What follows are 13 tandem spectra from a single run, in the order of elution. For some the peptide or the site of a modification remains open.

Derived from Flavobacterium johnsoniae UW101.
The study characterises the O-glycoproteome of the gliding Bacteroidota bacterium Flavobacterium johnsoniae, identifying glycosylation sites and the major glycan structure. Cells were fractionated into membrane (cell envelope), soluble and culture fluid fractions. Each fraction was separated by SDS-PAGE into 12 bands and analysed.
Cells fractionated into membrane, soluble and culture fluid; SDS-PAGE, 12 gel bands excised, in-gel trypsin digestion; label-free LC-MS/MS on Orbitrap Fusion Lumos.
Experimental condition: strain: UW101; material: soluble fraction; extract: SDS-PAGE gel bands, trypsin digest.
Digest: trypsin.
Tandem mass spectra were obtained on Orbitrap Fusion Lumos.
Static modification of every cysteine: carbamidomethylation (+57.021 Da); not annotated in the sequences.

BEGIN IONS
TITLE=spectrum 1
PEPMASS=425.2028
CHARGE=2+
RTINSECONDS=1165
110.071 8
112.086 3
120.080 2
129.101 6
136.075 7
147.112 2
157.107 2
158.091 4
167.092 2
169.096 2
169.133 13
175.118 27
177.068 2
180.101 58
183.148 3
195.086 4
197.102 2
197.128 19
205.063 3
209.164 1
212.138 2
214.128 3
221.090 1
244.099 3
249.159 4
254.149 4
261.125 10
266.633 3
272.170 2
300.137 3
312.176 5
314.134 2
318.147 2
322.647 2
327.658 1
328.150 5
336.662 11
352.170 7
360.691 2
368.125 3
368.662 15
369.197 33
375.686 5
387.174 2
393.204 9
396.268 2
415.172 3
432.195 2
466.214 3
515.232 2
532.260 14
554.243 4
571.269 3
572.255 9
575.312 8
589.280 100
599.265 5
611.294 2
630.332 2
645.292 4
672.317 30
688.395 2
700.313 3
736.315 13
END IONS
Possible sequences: unidentified

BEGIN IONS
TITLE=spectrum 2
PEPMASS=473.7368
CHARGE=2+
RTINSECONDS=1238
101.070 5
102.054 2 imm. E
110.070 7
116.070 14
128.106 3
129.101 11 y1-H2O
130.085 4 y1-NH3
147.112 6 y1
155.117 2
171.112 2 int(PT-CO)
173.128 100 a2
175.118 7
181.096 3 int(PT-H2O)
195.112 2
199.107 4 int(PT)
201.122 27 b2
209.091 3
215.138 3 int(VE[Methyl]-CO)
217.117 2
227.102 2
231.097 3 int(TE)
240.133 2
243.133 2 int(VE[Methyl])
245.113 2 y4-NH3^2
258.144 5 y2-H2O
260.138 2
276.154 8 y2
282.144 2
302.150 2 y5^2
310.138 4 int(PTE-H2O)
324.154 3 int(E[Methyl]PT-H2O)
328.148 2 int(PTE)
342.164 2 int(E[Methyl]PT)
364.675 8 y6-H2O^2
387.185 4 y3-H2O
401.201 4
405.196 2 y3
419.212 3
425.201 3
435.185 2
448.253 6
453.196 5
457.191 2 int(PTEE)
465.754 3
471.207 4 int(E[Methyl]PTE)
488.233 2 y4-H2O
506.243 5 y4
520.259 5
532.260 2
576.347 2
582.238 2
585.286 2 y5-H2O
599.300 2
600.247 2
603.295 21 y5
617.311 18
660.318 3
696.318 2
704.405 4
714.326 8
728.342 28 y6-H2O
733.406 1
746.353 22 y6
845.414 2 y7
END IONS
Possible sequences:
#1 TVE[Methyl]PTEEK: likely, 80%
#2 TVEPTE[Methyl]EK: unlikely, 5%
Source protein: Peptide chain release factor 3 (prfC, A5FIJ7)

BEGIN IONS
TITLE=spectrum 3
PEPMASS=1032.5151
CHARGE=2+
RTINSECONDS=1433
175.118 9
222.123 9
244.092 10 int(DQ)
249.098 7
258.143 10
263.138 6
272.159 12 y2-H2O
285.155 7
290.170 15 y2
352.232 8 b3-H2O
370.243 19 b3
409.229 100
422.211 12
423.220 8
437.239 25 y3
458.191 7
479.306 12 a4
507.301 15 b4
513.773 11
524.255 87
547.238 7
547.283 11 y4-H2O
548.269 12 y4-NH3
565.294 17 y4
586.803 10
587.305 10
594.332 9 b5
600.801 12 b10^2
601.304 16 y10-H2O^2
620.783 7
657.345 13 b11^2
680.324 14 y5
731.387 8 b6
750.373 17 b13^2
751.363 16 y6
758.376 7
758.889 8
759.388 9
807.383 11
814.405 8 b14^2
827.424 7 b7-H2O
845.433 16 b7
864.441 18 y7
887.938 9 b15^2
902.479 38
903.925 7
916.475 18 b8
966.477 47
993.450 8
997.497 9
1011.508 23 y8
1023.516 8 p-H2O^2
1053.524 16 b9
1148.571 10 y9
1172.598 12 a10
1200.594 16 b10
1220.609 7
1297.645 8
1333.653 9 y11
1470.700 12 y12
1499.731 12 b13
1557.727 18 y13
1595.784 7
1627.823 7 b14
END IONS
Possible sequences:
#1 IKQHSHNAHFLADQFE[Methyl]K: probable, 90%
Modified residues: methylation on E16 | Backbone bonds with an ion: 13 of 16 | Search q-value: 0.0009 | Source protein: Cystathionine gamma-synthase (Fjoh_2131, A5FI08)

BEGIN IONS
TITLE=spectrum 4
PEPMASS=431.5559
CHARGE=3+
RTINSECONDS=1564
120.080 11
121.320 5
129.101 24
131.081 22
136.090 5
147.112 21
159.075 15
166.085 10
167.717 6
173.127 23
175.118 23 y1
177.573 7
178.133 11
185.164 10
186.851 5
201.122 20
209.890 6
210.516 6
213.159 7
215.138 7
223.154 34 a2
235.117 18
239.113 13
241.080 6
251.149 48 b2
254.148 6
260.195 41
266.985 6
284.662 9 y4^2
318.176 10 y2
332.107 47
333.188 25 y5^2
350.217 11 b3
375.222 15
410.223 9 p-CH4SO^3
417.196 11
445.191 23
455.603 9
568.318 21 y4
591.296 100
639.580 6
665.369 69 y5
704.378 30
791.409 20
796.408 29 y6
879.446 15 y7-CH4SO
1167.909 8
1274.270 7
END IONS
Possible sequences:
#1 HLVM[Oxidation]MPHIE[Methyl]R: probable, 85%
Modified residues: oxidation on M4 and methylation on E9 | Backbone bonds with an ion: 7 of 9 | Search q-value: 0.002 | Source protein: Phosphoribosylformylglycinamidine synthase (purL, A5FAQ1)

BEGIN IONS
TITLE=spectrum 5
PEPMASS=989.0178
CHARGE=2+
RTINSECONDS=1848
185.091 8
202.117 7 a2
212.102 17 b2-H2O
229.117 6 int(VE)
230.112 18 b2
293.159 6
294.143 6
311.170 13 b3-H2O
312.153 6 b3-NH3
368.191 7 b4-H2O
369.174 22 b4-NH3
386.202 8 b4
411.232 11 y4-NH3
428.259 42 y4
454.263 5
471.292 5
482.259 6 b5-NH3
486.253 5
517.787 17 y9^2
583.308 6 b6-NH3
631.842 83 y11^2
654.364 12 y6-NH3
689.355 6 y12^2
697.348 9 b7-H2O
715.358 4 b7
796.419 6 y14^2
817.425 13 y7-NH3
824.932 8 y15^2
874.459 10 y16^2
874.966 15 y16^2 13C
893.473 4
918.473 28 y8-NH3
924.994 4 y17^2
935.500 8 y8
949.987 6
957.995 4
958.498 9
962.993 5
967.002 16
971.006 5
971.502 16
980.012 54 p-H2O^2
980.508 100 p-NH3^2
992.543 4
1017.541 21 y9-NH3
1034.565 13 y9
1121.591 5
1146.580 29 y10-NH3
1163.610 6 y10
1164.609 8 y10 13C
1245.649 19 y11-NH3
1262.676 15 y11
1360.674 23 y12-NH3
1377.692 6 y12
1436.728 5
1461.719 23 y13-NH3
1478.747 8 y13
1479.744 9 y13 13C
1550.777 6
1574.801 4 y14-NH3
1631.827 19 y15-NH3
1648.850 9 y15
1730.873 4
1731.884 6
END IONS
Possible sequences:
#1 QTVGLTDVEVTYSRPGAR[Dimethyl]: likely, 80%

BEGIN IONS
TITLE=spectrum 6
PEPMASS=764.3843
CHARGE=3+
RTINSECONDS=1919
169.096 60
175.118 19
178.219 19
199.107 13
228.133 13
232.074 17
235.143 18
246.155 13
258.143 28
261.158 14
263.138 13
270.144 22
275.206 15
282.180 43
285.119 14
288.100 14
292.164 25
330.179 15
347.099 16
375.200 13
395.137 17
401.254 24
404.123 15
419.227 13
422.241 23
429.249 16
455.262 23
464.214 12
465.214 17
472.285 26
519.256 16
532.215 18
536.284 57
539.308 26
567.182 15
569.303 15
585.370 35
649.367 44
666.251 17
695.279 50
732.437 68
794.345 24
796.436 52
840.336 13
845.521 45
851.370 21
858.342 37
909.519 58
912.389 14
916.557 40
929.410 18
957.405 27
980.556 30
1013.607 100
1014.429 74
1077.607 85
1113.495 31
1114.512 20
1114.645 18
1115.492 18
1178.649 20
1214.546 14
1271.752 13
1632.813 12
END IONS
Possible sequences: unassigned

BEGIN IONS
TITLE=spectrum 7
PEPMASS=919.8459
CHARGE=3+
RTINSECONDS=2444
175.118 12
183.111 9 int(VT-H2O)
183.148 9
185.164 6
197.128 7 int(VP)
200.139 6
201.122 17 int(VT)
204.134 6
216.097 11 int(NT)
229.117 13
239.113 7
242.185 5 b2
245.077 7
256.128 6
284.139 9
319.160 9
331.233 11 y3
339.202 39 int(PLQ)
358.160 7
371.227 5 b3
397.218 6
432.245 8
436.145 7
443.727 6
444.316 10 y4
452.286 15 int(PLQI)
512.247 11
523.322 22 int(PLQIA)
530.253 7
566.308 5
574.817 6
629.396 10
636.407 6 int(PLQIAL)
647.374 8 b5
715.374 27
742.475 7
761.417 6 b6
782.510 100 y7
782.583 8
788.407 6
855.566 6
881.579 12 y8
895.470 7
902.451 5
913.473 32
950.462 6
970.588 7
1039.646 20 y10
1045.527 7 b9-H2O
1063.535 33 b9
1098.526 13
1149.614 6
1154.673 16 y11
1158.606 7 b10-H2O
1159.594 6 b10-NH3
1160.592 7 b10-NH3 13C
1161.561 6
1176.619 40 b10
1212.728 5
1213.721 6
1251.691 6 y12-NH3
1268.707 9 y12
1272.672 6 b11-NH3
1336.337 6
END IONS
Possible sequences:
#1 LKEYLNTSNIIVTNN[Deamidated]GTVPLQIALK: probable, 90%
Modified residues: deamidation on N15 | Backbone bonds with an ion: 13 of 24 | Source protein: DegT/DnrJ/EryC1/StrS aminotransferase (Fjoh_0323, A5FN57)

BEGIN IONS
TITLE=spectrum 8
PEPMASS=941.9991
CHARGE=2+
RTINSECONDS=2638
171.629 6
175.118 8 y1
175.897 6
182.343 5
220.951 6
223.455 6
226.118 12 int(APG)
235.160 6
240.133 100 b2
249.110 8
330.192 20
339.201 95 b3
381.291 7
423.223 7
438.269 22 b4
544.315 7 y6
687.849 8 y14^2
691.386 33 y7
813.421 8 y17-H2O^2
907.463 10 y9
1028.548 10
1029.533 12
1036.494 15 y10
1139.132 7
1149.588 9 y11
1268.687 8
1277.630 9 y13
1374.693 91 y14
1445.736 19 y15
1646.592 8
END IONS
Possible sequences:
#1 [Delta:H(2)C(2)]-VNVVAPGAIETDFGGGVVR: probable, 85%
Modified residues: an acetaldehyde adduct on the N-terminus | Backbone bonds with an ion: 11 of 18 | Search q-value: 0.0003 | Source protein: Short-chain dehydrogenase/reductase SDR (Fjoh_4280, A5FBX9)

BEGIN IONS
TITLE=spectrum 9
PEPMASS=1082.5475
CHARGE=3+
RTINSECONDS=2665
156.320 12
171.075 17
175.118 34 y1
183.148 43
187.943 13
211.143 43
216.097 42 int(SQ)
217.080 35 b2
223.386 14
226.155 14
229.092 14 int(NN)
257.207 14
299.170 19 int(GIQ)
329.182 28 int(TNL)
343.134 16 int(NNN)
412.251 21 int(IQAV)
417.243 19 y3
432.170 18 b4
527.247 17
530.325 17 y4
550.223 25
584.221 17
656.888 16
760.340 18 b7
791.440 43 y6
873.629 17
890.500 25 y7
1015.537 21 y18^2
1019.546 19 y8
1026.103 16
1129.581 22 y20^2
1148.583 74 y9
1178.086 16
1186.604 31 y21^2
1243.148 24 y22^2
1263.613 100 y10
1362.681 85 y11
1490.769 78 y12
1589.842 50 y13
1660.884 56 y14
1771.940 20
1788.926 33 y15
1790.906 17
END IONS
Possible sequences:
#1 TDSQTNLINNNAGIQAVKVDEEVFNLIER with an M+1 precursor: confident, 99%
Modified residues: none | Backbone bonds with an ion: 19 of 28 | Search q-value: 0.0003 | Source protein: FAD:protein FMN transferase (Fjoh_4467, A5FBF4)

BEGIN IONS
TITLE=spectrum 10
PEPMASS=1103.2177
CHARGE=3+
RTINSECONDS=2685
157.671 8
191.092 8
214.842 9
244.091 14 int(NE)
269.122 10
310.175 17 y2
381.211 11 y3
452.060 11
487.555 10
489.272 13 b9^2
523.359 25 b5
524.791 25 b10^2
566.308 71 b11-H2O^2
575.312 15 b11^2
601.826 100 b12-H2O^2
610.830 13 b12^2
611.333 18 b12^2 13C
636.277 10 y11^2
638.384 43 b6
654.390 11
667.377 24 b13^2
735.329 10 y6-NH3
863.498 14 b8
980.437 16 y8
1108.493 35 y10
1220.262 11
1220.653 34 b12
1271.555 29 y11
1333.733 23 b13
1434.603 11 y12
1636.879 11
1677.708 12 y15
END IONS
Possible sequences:
#1 [Delta:H(2)C(2)]-KALAIDPQNATALLAIGDAYYGANNQNEAYK: probable, 90%
Modified residues: an acetaldehyde adduct on the N-terminus | Backbone bonds with an ion: 15 of 30 | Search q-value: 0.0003 | Source protein: TPR repeat-containing protein (Fjoh_0488, A5FMN9)

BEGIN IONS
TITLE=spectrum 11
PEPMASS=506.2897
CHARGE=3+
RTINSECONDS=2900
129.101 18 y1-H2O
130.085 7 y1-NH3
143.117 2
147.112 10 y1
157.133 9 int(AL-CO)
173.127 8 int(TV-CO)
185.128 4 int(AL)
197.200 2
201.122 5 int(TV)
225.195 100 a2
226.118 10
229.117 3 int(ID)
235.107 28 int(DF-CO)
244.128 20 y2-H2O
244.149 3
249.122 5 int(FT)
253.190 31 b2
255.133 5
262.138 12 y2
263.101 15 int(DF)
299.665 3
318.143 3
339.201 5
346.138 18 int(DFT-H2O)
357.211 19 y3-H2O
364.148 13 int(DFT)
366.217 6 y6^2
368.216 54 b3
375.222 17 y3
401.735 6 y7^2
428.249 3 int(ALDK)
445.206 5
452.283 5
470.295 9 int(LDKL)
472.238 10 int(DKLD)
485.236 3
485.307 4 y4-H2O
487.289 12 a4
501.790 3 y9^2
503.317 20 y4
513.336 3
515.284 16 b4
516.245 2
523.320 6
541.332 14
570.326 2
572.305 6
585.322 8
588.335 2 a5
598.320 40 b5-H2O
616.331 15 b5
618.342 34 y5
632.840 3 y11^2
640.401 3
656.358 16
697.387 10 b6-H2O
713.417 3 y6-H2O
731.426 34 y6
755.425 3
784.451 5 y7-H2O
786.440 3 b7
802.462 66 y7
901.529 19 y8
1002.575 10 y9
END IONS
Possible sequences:
#1 [Delta:H(2)C(2)]-LIDFTVALDKLDK: probable, 90%
Modified residues: an acetaldehyde adduct on the N-terminus | Backbone bonds with an ion: 11 of 12 | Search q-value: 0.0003 | Source protein: Histidine--tRNA ligase (hisS, A5F9R5)

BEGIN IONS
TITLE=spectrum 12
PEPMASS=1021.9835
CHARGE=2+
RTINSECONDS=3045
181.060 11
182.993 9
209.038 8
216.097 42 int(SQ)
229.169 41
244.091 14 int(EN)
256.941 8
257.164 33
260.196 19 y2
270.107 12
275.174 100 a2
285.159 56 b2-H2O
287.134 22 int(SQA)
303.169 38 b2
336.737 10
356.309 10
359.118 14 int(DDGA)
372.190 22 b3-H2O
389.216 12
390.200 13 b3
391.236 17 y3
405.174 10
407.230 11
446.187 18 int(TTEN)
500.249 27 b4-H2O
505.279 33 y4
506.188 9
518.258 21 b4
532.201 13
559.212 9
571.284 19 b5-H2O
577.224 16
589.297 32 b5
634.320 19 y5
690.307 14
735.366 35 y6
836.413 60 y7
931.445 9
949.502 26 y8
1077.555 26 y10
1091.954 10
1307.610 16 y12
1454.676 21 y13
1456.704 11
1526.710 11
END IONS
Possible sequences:
#1 [Acetyl]-LFSQAFDDGAITTENMLK: probable, 85%
Modified residues: acetylation on the N-terminus | Backbone bonds with an ion: 13 of 17 | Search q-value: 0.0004 | Source protein: Cytochrome-c peroxidase (Fjoh_5007, A5F9V9)

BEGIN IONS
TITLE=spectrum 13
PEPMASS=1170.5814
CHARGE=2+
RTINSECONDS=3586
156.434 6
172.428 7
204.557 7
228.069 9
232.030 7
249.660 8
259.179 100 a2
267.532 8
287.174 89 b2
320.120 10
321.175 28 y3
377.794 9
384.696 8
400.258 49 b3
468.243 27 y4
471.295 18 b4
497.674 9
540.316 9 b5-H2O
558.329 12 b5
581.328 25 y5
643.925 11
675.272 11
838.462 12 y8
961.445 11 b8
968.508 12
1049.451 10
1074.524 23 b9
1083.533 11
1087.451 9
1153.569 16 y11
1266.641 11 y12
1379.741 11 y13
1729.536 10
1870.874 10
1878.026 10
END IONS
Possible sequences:
#1 [Delta:H(2)C(2)]-FLLASCENLIADEGSILFSSK: probable, 90%
Modified residues: an acetaldehyde adduct on the N-terminus | Backbone bonds with an ion: 11 of 20 | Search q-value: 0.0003 | Source protein: Lactate utilization protein B/C (Fjoh_2599, A5FGQ0)